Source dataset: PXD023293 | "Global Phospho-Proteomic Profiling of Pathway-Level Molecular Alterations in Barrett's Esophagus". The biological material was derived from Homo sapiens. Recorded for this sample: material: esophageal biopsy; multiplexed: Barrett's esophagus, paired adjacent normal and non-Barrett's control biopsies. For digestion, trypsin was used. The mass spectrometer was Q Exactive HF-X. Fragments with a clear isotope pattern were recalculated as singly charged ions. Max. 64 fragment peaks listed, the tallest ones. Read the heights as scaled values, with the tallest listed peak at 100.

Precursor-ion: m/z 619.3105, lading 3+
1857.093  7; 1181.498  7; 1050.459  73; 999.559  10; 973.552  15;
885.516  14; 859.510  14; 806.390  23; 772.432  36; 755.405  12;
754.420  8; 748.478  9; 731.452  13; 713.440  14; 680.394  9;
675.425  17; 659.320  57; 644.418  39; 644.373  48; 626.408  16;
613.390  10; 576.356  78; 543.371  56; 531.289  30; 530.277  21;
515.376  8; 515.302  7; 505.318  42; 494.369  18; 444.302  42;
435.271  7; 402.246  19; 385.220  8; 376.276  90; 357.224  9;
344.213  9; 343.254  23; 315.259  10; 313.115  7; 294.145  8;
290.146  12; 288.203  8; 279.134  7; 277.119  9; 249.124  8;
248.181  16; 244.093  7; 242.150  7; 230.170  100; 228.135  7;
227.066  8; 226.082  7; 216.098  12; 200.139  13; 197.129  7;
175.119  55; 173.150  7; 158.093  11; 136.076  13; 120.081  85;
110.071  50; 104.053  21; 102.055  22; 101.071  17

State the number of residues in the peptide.
12 residues.

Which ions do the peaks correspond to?
376.276 = y1 +K[+229.1629] | 505.318 = y2 +E | 576.356 = y3 +A | 675.425 = y4 +V | 344.213 = b1 +[+229.1629]-N | 530.277 = b3 +AD | 659.320 = b4 +E | 806.390 = b5 +F | 1050.459 = b7 +ED | 1181.498 = b8 +M | 102.055 = imm E | 104.053 = imm M | 120.081 = imm F | 230.170 = whole tag

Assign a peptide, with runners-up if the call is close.
1) [+229.1629]-NADEFEDMVAEK[+229.1629]: almost certain, 99%

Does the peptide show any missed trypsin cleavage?
Zero.

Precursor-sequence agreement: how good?
By calculation the m/z is 619.3098, which means an error of +1.2 ppm.

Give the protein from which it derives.
Large ribosomal subunit protein uL16 (RPL10, P27635), residues 177 to 188.